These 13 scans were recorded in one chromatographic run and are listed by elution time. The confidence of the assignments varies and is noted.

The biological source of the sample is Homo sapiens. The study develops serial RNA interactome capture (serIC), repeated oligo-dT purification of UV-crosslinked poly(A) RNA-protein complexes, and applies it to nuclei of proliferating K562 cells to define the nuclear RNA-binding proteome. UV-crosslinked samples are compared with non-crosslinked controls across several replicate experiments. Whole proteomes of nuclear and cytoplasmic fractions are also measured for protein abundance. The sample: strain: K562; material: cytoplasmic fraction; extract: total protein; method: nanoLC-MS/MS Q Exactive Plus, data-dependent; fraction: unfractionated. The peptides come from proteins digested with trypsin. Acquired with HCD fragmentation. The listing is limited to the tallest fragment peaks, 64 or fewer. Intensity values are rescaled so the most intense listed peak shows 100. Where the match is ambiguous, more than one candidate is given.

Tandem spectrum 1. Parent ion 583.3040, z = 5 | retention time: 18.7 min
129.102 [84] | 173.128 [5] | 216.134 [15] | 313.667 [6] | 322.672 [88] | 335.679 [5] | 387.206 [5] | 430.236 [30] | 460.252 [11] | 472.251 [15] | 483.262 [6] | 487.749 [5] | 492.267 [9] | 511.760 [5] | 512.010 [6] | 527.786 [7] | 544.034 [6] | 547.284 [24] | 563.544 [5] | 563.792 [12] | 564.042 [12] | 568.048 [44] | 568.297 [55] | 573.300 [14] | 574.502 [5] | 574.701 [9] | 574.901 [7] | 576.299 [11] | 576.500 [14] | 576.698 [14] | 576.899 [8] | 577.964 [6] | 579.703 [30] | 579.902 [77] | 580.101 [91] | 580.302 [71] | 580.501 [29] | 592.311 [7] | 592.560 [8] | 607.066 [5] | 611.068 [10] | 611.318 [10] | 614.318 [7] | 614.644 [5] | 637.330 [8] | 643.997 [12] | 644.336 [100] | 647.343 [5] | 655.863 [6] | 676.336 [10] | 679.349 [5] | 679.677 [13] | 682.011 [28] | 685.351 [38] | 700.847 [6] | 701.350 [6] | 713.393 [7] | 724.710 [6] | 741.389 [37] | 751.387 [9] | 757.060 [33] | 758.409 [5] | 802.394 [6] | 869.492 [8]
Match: SIRDTPAKNAQKSNQNGKDSKPSSTPR [secure]
Fragment assignments: y4 at 460.25, y5 at 547.28, y6 at 644.34, y6 2+ at 322.67, y8 2+ at 430.24, y9 2+ at 487.75, y11 2+ at 580.30, y11 3+ at 387.21, y12 2+ at 637.33, y18 3+ at 644.00, y19 3+ at 682.01, y20 3+ at 724.71, b4 at 472.25, b5 at 573.30, b6 2+ at 335.68, b7 at 741.39, b8 at 869.49, b9 2+ at 492.27, b10 2+ at 527.79, b12 2+ at 655.86, b19 3+ at 685.35, b21 3+ at 757.06, y6-H2O 2+ at 313.67, b9-H2O 2+ at 483.26, b12-NH3 2+ at 647.34, a2 at 173.13, a7 at 713.39, prec-H2O 5+ at 579.70, prec-NH3 5+ at 579.90, internal-KS at 216.13, prec-NH3 5+ isotope at 580.10

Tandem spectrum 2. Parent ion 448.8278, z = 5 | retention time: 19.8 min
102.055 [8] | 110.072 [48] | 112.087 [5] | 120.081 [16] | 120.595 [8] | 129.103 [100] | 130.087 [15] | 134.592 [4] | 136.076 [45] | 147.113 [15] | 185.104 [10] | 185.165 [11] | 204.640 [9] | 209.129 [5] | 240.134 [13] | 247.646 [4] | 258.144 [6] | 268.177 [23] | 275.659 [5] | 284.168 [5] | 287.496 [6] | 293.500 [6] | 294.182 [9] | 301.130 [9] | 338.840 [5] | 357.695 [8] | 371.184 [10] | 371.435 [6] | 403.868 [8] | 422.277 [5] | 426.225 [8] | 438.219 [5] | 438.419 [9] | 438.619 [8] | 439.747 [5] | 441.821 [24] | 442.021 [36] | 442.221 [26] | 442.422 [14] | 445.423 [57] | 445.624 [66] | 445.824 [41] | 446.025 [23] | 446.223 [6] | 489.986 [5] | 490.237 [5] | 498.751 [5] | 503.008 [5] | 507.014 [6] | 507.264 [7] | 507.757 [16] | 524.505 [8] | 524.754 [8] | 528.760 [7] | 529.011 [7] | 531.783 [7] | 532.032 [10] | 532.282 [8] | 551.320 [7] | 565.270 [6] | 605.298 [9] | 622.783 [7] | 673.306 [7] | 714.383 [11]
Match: KRPANEKATDDYHYEKFK [secure]
Fragment assignments: y1 at 147.11, y2 at 294.18, y3 at 422.28, y4 at 551.32, y5 at 714.38, y5 2+ at 357.70, y6 2+ at 426.23, y7 2+ at 507.76, y7 3+ at 338.84, y8 2+ at 565.27, y9 2+ at 622.78, y10 2+ at 673.31, b5 2+ at 284.17, y1-H2O at 129.10, y1-NH3 at 130.09, y7-H2O 2+ at 498.75, b2-NH3 at 268.18, b2-NH3 2+ at 134.59, b5-NH3 2+ at 275.66, b8-NH3 2+ at 439.75, b11-NH3 2+ at 605.30, prec-NH3 5+ at 445.42, imm(E) at 102.06, imm(H) at 110.07, imm(R-NH3) at 112.09, imm(F) at 120.08, imm(Y) at 136.08, prec-NH3 5+ isotope at 445.62, prec-NH3 5+ 2nd isotope at 445.82, prec-NH3 5+ 3rd isotope at 446.03

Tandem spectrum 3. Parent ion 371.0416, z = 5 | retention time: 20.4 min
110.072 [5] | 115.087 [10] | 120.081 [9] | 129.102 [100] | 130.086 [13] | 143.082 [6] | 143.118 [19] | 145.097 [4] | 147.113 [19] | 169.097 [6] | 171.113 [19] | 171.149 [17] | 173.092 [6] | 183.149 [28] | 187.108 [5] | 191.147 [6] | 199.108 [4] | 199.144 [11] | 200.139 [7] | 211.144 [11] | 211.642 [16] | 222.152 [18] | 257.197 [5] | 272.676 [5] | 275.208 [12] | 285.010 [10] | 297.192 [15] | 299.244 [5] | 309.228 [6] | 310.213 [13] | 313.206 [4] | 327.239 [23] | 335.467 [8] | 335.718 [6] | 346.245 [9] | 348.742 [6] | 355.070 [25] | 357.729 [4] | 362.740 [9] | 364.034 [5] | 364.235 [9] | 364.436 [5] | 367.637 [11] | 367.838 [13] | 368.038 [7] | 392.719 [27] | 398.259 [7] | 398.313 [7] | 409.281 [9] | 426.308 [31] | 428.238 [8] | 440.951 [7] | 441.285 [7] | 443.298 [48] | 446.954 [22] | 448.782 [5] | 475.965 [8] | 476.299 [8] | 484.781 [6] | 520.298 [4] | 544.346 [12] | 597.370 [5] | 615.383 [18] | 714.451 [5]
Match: KVVVSPTKKVAVATPAKK [secure]
Fragment assignments: y1 at 147.11, y2 at 275.21, y3 at 346.25, y4 at 443.30, y4 2+ at 222.15, y5 at 544.35, y5 2+ at 272.68, y6 at 615.38, y7 at 714.45, y7 2+ at 357.73, y13 3+ at 446.95, y14 3+ at 475.97, b3 at 327.24, b4 at 426.31, y1-H2O at 129.10, y1-NH3 at 130.09, y2-H2O at 257.20, y6-H2O at 597.37, b2-NH3 at 211.14, b3-H2O at 309.23, b3-NH3 at 310.21, b4-NH3 at 409.28, a3 at 299.24, a4 at 398.31, prec-NH3 5+ at 367.64, internal-VA-CO at 143.12, internal-AT-CO at 145.10, internal-PA at 169.10, internal-VA at 171.11, internal-VV-CO at 171.15, internal-AT at 173.09, internal-VS at 187.11, internal-PT at 199.11, internal-VV at 199.14, internal-AK at 200.14, internal-PAK at 297.19, prec-NH3 5+ isotope at 367.84, prec-NH3 5+ 2nd isotope at 368.04, y14 3+ isotope at 476.30

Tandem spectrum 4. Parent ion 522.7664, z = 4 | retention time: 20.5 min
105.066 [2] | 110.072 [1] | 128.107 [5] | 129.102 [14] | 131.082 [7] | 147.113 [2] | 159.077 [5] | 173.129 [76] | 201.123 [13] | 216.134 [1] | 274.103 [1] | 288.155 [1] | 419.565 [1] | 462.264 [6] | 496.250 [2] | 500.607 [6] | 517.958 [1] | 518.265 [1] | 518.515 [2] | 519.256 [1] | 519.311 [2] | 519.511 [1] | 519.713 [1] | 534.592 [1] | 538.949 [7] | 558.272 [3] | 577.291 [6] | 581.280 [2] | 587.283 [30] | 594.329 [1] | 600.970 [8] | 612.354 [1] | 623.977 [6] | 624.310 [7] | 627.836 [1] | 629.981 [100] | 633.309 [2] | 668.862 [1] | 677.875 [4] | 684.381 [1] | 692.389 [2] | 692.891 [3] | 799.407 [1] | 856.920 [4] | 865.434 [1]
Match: SISADDDLQESSRRPQRK [probable]
Fragment assignments: y1 at 147.11, y11 2+ at 692.89, y11 3+ at 462.26, y12 3+ at 500.61, y13 3+ at 538.95, y14 2+ at 865.43, y14 3+ at 577.29, y15 3+ at 600.97, y16 3+ at 629.98, b2 at 201.12, b3 at 288.16, y1-H2O at 129.10, y10-NH3 2+ at 627.84, y11-NH3 2+ at 684.38, y13-NH3 2+ at 799.41, y14-NH3 2+ at 856.92, a2 at 173.13, prec-H2O 4+ at 518.27, prec-NH3 4+ at 518.52, internal-SA-CO at 131.08, internal-SA at 159.08, internal-SAD at 274.10

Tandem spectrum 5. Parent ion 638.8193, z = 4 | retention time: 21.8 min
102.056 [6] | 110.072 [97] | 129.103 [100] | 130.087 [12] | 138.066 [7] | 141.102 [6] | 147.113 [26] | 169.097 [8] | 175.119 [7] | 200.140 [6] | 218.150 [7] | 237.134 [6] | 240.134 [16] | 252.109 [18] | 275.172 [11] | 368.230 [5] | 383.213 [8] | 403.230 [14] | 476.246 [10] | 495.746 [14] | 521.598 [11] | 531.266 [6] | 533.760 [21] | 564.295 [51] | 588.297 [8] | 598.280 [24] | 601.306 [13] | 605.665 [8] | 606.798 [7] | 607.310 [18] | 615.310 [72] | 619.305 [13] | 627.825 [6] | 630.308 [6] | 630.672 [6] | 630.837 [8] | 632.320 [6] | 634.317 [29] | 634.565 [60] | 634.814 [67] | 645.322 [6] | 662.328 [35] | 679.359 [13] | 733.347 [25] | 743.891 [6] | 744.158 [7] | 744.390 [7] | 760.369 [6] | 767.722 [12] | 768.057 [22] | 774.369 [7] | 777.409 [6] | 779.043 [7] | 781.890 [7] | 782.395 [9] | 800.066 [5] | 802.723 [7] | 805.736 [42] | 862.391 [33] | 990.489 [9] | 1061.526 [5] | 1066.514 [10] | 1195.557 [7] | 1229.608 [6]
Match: HNIRLMGEDEKPAAKENSEGAGAK [secure]
Fragment assignments: y1 at 147.11, y2 at 218.15, y3 at 275.17, y5 at 403.23, y7 at 619.31, y8 at 733.35, y9 at 862.39, y10 at 990.49, y10 2+ at 495.75, y11 at 1061.53, y11 2+ at 531.27, y13 at 1229.61, y13 2+ at 615.31, y14 2+ at 679.36, y22 3+ at 767.72, y23 3+ at 805.74, b2 at 252.11, b6 2+ at 383.21, b8 2+ at 476.25, b9 at 1066.51, b9 2+ at 533.76, b10 at 1195.56, b10 2+ at 598.28, b11 2+ at 662.33, b14 2+ at 781.89, b14 3+ at 521.60, b15 3+ at 564.30, b16 3+ at 607.31, b17 3+ at 645.32, b22 3+ at 779.04, b23 3+ at 802.72, y1-H2O at 129.10, y1-NH3 at 130.09, y2-H2O at 200.14, y13-NH3 2+ at 606.80, prec-H2O 4+ at 634.32, prec-NH3 4+ at 634.57, internal-PA-CO at 141.10, internal-PA at 169.10, internal-PAA at 240.13, internal-KPAA at 368.23, imm(E) at 102.06, imm(H) at 110.07, prec-NH3 4+ isotope at 634.81, y22 3+ isotope at 768.06, b14 2+ isotope at 782.40

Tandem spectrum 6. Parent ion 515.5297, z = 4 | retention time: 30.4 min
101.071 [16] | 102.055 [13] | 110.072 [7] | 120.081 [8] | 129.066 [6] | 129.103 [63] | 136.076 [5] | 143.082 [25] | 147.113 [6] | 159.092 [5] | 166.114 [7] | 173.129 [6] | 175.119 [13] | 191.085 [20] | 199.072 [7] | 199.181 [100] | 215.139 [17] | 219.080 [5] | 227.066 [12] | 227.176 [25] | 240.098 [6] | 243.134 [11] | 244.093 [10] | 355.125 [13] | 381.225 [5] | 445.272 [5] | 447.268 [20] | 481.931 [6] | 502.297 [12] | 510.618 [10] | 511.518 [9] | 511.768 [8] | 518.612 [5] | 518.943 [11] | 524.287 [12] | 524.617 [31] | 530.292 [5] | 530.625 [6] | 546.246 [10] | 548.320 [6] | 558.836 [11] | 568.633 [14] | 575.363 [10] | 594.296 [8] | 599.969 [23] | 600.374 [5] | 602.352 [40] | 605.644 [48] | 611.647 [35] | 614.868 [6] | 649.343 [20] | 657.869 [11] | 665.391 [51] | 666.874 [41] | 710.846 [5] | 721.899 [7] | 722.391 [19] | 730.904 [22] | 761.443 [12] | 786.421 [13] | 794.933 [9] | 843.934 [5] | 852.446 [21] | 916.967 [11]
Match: IIEDQQESLNKWKSKGR [secure]
Fragment assignments: y1 at 175.12, y4 at 447.27, y5 at 575.36, y6 at 761.44, y6 2+ at 381.23, y7 2+ at 445.27, y8 2+ at 502.30, y9 2+ at 558.84, y10 2+ at 602.35, y11 2+ at 666.87, y12 2+ at 730.90, y13 2+ at 794.93, y13 3+ at 530.29, y14 2+ at 852.45, y14 3+ at 568.63, y15 2+ at 916.97, y15 3+ at 611.65, y16 3+ at 649.34, b2 at 227.18, y11-H2O 2+ at 657.87, y12-H2O 2+ at 721.90, y12-NH3 2+ at 722.39, y13-NH3 2+ at 786.42, y14-NH3 2+ at 843.93, a2 at 199.18, internal-IE-CO at 215.14, internal-IE at 243.13, internal-DQ at 244.09, imm(Q) at 101.07, imm(E) at 102.06, imm(W) at 159.09, y13 3+ isotope at 530.63

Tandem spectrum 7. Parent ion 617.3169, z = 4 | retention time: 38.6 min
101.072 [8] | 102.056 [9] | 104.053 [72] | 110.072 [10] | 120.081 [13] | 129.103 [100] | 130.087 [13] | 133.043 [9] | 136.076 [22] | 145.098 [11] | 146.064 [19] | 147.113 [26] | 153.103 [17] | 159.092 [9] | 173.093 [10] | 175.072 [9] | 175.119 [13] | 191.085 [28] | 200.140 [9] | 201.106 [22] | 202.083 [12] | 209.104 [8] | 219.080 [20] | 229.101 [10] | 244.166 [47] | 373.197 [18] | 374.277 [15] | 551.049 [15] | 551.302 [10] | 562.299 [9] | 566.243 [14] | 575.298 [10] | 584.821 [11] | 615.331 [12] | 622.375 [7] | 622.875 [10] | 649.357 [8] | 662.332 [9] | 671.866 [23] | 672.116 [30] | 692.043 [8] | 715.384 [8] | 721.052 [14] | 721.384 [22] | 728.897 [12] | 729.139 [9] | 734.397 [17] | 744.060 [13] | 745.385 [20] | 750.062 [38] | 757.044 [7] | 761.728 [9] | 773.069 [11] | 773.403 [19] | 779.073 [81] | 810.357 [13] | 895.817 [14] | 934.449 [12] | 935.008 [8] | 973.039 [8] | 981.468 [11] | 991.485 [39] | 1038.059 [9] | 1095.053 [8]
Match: MSSSEEESKIDLLDRKEDVKK [probable]
Fragment assignments: y1 at 147.11, y3 at 374.28, y10 2+ at 622.38, y16 2+ at 973.04, y17 3+ at 692.04, y18 3+ at 721.05, y19 3+ at 750.06, y20 3+ at 779.07, b2 at 219.08, y1-H2O at 129.10, y1-NH3 at 130.09, a2 at 191.09, imm(E) at 102.06, imm(M) at 104.05, y10 2+ isotope at 622.88, y18 3+ isotope at 721.38

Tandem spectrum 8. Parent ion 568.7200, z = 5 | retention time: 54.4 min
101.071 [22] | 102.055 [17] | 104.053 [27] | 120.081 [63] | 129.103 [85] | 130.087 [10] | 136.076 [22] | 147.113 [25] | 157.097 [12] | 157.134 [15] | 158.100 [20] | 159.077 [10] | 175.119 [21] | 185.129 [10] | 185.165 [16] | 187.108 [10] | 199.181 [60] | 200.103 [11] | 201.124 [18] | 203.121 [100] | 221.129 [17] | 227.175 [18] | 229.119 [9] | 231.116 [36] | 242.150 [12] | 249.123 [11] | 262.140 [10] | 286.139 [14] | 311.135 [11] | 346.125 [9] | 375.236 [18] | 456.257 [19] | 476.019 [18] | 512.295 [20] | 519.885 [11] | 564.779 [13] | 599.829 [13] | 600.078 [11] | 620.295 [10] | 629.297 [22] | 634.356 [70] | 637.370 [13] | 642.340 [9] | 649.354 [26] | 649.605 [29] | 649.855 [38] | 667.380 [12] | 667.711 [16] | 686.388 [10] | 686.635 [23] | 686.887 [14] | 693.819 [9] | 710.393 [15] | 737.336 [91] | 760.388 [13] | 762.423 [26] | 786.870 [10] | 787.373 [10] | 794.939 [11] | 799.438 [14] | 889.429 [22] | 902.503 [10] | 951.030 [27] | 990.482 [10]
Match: LLQAQGVEVPSKDSLPKKRPIYEDK picked at isotope +1 [favoured]
Fragment assignments: y1 at 147.11, y2 at 262.14, y10 2+ at 637.37, y13 2+ at 794.94, y15 2+ at 902.50, y16 2+ at 951.03, y16 3+ at 634.36, y17 3+ at 667.38, y18 3+ at 710.39, y20 3+ at 762.42, b2 at 227.18, y1-H2O at 129.10, y1-NH3 at 130.09, a2 at 199.18, internal-GVE at 286.14, imm(Q) at 101.07, imm(E) at 102.06, imm(Y) at 136.08, y17 3+ isotope at 667.71

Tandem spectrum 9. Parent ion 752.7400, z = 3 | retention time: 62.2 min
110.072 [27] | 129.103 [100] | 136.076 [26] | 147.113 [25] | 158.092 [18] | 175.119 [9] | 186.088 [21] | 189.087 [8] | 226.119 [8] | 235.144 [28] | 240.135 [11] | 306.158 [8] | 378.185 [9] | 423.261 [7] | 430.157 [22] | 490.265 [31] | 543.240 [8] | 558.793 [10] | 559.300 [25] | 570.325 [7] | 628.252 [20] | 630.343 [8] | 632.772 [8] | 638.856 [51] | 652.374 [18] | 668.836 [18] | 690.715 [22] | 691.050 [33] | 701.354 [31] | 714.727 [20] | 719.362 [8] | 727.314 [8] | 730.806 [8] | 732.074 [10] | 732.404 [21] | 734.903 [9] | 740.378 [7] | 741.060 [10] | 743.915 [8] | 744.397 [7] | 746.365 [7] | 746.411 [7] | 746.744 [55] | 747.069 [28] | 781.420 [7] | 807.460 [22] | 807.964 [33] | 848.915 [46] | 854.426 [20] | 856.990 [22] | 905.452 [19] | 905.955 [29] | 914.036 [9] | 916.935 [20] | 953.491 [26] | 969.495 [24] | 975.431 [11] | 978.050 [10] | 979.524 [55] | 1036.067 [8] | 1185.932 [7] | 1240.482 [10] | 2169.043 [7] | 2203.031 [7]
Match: NADELVKQKIHPTSVISGYR picked at isotope +1 [probable]
Fragment assignments: y1 at 175.12, y7 at 781.42, y9 at 979.52, y9 2+ at 490.27, y10 2+ at 558.79, y14 2+ at 807.46, y15 2+ at 856.99, y17 2+ at 978.05, y17 3+ at 652.37, y18 3+ at 690.72, b2 at 186.09, b4 at 430.16, b5 at 543.24, b10 2+ at 570.33, b11 2+ at 638.86, y13-NH3 2+ at 734.90, b11-NH3 2+ at 630.34, a2 at 158.09, prec-H2O 3+ at 746.41, prec-NH3 3+ at 746.74, imm(H) at 110.07, imm(Y) at 136.08, y10 2+ isotope at 559.30, y18 3+ isotope at 691.05, y14 2+ isotope at 807.96

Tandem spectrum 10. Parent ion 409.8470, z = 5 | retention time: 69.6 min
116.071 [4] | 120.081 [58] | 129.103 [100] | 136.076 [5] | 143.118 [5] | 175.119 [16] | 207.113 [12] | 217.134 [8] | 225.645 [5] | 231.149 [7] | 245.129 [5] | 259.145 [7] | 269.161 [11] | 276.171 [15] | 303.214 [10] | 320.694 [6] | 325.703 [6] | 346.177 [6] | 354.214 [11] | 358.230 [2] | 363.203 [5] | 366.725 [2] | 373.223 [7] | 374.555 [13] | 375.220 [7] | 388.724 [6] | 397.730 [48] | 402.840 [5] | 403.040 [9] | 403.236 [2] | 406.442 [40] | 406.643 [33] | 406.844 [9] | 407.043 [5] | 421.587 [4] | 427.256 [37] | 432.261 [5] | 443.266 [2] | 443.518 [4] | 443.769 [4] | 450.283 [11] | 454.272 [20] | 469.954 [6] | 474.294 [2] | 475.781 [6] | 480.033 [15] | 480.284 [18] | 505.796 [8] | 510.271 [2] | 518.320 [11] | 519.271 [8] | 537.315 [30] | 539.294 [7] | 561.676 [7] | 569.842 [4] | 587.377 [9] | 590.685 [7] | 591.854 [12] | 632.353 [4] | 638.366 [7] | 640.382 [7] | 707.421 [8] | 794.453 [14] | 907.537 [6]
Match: KFSFKKPFKLSGLSFKR [secure]
Fragment assignments: y1 at 175.12, y2 at 303.21, y3 at 450.28, y3 2+ at 225.65, y4 at 537.32, y4 2+ at 269.16, y5 2+ at 325.70, y6 at 707.42, y6 2+ at 354.21, y7 at 794.45, y7 2+ at 397.73, y8 at 907.54, y8 2+ at 454.27, y9 2+ at 518.32, y10 2+ at 591.85, y11 2+ at 640.38, y11 3+ at 427.26, y12 3+ at 469.95, y14 3+ at 561.68, y15 3+ at 590.69, b2 at 276.17, b3 at 363.20, b4 at 510.27, b5 at 638.37, b7 2+ at 432.26, b8 2+ at 505.80, b9 2+ at 569.84, y3-NH3 2+ at 217.13, y7-H2O 2+ at 388.72, b2-NH3 at 259.15, b3-NH3 at 346.18, b6-NH3 2+ at 375.22, prec-NH3 5+ at 406.44, internal-PF at 245.13, internal-KPF at 373.22, imm(F) at 120.08, prec-NH3 5+ isotope at 406.64, prec-NH3 5+ 2nd isotope at 406.84, prec-NH3 5+ 3rd isotope at 407.04

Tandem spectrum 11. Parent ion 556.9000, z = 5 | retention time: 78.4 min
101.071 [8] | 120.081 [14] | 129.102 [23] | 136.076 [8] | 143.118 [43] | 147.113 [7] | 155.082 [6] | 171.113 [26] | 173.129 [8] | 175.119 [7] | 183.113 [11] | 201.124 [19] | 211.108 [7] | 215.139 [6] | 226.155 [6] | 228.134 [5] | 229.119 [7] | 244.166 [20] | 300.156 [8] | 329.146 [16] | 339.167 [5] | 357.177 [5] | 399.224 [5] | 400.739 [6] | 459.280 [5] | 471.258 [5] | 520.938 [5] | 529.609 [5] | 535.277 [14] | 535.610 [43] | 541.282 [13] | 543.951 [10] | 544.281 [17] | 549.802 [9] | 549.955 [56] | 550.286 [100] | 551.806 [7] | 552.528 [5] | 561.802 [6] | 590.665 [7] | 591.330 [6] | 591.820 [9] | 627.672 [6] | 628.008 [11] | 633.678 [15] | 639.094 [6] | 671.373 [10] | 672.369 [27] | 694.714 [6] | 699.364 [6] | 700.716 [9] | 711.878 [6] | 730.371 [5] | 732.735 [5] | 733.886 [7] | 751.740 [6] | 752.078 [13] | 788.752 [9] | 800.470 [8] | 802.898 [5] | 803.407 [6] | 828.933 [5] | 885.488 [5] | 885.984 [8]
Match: AVEVQ[Deamidated]GPSLESGDHGKIKFPTMKVPK [favoured] or AVEVQGPSLESGDHGKIKFPTMKVPK picked at isotope +1 [outside chance]
A deamidated peptide is hard to tell from a heavier isotope of the unmodified one.
Fragment assignments (first sequence): y1 at 147.11, y2 at 244.17, y7 at 800.47, y7 2+ at 400.74, y16 2+ at 885.49, y16 3+ at 590.67, y17 3+ at 633.68, y18 3+ at 671.37, y20 3+ at 732.74, y21 3+ at 751.74, b2 at 171.11, b3 at 300.16, b4 at 399.22, y1-H2O at 129.10, y2-H2O at 226.16, a2 at 143.12, imm(F) at 120.08, y21 3+ isotope at 752.08, y16 2+ isotope at 885.98

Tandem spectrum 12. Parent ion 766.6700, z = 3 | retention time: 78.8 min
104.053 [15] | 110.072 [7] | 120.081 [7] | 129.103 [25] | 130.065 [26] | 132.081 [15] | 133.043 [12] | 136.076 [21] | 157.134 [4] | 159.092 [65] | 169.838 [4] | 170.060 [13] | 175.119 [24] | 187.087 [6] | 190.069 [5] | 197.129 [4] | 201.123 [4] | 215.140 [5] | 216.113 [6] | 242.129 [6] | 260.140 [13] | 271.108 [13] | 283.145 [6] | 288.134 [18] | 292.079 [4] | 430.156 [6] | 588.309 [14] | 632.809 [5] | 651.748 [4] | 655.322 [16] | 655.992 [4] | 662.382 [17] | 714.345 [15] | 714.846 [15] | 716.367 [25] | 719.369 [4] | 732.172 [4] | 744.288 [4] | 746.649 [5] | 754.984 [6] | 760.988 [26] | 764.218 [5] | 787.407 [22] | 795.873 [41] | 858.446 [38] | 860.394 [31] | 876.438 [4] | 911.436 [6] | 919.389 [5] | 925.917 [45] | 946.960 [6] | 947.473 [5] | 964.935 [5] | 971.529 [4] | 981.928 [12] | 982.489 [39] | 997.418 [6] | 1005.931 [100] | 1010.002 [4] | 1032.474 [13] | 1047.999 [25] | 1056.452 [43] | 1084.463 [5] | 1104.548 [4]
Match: WTC[Carbamidomethyl]MEYYERDSDSSVLTR [probable]
Fragment assignments: y1 at 175.12, y6 at 662.38, y11 2+ at 632.81, y12 2+ at 714.35, y13 2+ at 795.87, y14 2+ at 860.39, y15 2+ at 925.92, y16 2+ at 1005.93, y17 2+ at 1056.45, b2 at 288.13, y16-NH3 2+ at 997.42, b3-H2O at 430.16, b9-NH3 2+ at 651.75, a2 at 260.14, prec-NH3 3+ at 760.99, internal-LT-H2O at 197.13, internal-LT at 215.14, internal-C[Carbamidomethyl]M at 292.08, imm(M) at 104.05, imm(C(cam)) at 133.04, imm(Y) at 136.08, imm(W) at 159.09, y12 2+ isotope at 714.85

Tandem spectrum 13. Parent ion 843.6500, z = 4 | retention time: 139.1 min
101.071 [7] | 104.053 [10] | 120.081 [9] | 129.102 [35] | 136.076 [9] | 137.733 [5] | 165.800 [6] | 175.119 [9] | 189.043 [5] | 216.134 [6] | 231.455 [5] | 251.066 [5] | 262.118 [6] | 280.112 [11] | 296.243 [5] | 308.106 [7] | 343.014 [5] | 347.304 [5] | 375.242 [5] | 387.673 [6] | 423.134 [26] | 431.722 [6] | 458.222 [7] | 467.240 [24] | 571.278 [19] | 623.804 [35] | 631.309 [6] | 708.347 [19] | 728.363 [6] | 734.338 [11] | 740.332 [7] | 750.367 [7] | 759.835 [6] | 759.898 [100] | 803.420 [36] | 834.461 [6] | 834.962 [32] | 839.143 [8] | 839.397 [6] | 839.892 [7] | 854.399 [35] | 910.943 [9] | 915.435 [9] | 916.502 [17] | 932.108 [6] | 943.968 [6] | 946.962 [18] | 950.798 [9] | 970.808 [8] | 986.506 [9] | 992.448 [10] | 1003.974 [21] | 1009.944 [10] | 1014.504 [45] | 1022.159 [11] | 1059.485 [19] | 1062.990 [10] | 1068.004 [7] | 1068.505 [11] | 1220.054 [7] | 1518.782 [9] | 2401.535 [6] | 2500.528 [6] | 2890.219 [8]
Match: C[Carbamidomethyl]FDVKDVQMLQDAISKMDPTDAKYHMQR picked at isotope +1 [probable]
Fragment assignments: y1 at 175.12, y4 at 571.28, y5 at 734.34, y6 2+ at 431.72, y7 2+ at 467.24, y10 2+ at 623.80, y14 2+ at 854.40, y15 2+ at 910.94, y16 3+ at 631.31, y17 2+ at 1003.97, y18 2+ at 1068.00, b2 at 308.11, b3 at 423.13, b8 at 992.45, b12 2+ at 740.33, b18 2+ at 1062.99, y18-NH3 2+ at 1059.49, a2 at 280.11, prec-NH3 4+ at 839.14, internal-DVKD at 458.22, imm(Q) at 101.07, imm(M) at 104.05, imm(F) at 120.08, imm(Y) at 136.08, prec-NH3 4+ isotope at 839.40, y18 2+ isotope at 1068.51